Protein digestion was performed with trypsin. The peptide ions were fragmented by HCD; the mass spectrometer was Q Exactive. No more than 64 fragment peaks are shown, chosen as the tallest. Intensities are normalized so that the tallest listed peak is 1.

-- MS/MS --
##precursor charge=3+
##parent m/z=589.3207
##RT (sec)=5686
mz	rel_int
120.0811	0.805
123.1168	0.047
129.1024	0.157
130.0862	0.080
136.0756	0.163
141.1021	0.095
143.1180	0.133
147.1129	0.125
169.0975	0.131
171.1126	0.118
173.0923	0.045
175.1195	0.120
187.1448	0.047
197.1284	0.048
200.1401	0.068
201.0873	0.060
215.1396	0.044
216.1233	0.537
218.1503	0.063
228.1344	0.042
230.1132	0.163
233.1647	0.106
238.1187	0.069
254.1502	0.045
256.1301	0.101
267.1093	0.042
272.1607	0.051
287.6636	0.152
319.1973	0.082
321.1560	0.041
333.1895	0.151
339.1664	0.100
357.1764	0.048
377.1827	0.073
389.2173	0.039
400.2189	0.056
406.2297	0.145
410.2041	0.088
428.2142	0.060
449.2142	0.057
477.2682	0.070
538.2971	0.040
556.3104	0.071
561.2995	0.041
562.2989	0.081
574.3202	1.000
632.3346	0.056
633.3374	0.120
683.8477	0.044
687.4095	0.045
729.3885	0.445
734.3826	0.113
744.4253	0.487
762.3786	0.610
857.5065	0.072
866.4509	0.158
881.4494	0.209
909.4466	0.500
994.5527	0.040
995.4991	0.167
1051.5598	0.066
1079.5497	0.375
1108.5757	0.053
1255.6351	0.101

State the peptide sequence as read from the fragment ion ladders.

For the precursor at m/z 589.3207 in charge state 3+, the neutral mass is 1764.940 Da.

y ions, from the C-terminus, starting at water plus a proton (19.018):
y1 147.1129: +128.0951 = K
y2 218.1503: +71.0374 = A
y3 319.1973: +101.0470 = T
y4 406.2297: +87.0324 = S
y5 477.2682: +71.0385 = A
y6 574.3202: +97.0520 = P
y7 687.4095: +113.0893 = L/I
y8 744.4253: +57.0158 = G
y9 857.5065: +113.0812 = L/I
From the final y ion to the whole peptide (MH+): 908.44 = a gap of unknown composition

b ions in order from the N-terminus, measured from a proton (1.007):
b(n) 449.2142: +448.2069 = a gap of unknown composition
b(n) 562.2989: +113.0847 = L/I
b(n) 633.3374: +71.0385 = A
b(n) 762.3786: +129.0412 = E
b(n) 909.4466: +147.0680 = F
b(n) 1079.5497: +170.1031 = possibly A + V, or G + L/I (order not shown)

These steps get as far as <gap 448.2069>LAEFLGLPASTAK, leaving the gaps open. L = Leu or Ile.

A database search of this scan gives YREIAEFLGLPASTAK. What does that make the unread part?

448.2069 = YRE (calculated 448.207)
The peptide's calculated mass is 1764.941 Da.

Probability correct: 99%
Interpreted peaks:
574.3202	y6
120.0811	immonium F
762.3786	b6
909.4466	b7
744.4253	y8
1079.5497	b9
881.4494	a7
136.0756	immonium Y
129.1024	y1-H2O
287.6636	y6 2+
406.2297	y4
143.1180	internal LG-CO
169.0975	internal PA
147.1129	y1
633.3374	b5
171.1126	internal LG
734.3826	a6
256.1301	internal PAS
141.1021	internal PA-CO
319.1973	y3
562.2989	b4
130.0862	y1-NH3
857.5065	y9
556.3104	y6-H2O
477.2682	y5
238.1187	internal PAS-H2O
200.1401	y2-H2O
1051.5598	a9
218.1503	y2
428.2142	internal PASTA
201.0873	internal AE
449.2142	b3
357.1764	internal PAST
687.4095	y7
173.0923	internal TA